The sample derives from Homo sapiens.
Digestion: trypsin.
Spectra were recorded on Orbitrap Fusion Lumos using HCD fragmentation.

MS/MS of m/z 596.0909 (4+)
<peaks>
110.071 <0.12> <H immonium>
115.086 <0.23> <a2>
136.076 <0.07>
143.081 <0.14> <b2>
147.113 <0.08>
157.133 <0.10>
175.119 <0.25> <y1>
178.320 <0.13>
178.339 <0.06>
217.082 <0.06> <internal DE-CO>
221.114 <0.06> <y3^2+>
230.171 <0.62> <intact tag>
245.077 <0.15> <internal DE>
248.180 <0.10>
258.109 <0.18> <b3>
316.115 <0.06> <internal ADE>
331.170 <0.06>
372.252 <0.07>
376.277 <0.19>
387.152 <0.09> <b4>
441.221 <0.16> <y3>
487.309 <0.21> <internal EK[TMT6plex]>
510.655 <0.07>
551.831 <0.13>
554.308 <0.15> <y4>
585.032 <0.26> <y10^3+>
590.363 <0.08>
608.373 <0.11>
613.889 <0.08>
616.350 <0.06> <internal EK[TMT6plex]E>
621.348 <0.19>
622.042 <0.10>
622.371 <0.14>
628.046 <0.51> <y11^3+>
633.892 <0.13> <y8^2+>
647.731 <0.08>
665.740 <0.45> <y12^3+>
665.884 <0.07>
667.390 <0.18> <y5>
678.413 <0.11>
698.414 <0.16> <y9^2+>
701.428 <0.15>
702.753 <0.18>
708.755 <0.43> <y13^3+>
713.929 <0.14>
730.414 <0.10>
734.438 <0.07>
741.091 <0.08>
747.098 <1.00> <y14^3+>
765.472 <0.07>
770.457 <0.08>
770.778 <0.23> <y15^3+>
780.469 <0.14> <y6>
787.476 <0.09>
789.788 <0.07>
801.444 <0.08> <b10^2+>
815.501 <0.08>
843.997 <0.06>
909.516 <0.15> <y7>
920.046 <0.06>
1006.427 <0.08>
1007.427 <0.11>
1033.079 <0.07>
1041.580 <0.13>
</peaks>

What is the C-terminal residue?
R, arginine.

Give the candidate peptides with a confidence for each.
AADEIEK[TMT6plex]EK[TMT6plex]ELLIHER
Certainty: 99%

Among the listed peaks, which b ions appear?
b2, b3, b4 and b10.